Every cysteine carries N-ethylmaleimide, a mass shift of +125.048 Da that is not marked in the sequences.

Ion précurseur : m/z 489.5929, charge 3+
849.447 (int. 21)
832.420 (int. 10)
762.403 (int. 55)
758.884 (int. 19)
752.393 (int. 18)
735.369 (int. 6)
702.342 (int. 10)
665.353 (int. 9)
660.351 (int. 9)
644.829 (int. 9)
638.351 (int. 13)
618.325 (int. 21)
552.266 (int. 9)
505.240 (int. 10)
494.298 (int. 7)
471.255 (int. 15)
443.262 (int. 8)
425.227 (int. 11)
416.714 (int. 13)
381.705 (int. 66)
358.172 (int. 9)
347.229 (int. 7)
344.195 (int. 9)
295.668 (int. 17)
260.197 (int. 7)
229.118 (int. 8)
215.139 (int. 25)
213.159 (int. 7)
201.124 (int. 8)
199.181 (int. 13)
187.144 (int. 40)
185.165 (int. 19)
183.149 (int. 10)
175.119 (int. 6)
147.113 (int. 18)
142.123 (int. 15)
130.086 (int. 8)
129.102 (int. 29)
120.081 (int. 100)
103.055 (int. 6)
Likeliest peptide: FGGKDIPNGSFSIK [high, 99%]
Modifications: none
Precursor mass error: +0.2 ppm
Bonds covered: 9 of 13
Protein match: Filamin-A (cher, Q9VEN1)
Position in protein: 1298-1311
Observed mass: 1465.757 Da
Order taken from the database: G2-D5, G9-S10
Peaks accounted for:
849.447 (int. 21) <y8>
832.420 (int. 10) <y8-NH3>
762.403 (int. 55) <n/a>
758.884 (int. 19) <n/a>
752.393 (int. 18) <y7>
735.369 (int. 6) <y7-NH3>
702.342 (int. 10) <n/a>
665.353 (int. 9) <n/a>
660.351 (int. 9) <y13++>
644.829 (int. 9) <n/a>
638.351 (int. 13) <y6>
618.325 (int. 21) <b6>
552.266 (int. 9) <b11-NH3++>
505.240 (int. 10) <b5>
494.298 (int. 7) <y4>
471.255 (int. 15) <n/a>
443.262 (int. 8) <n/a>
425.227 (int. 11) <y8++>
416.714 (int. 13) <y8-NH3++>
381.705 (int. 66) <n/a>
358.172 (int. 9) <int. GGKD>
347.229 (int. 7) <y3>
344.195 (int. 9) <n/a>
295.668 (int. 17) <n/a>
260.197 (int. 7) <y2>
229.118 (int. 8) <int. DI>
215.139 (int. 25) <n/a>
213.159 (int. 7) <n/a>
201.124 (int. 8) <int. SI>
199.181 (int. 13) <n/a>
187.144 (int. 40) <n/a>
185.165 (int. 19) <n/a>
183.149 (int. 10) <n/a>
175.119 (int. 6) <n/a>
147.113 (int. 18) <y1>
142.123 (int. 15) <n/a>
130.086 (int. 8) <y1-NH3>
129.102 (int. 29) <y1-H2O>
120.081 (int. 100) <imm F>
103.055 (int. 6) <n/a>

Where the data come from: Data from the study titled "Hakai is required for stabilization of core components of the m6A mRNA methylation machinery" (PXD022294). The biological source of the sample is Drosophila melanogaster. Sample details: strain: S2R+; material: cells; genotype: control knockdown (lacZ dsRNA). Digestion protease: trypsin. The peptide ions were fragmented by HCD; the mass spectrometer was Q Exactive Plus.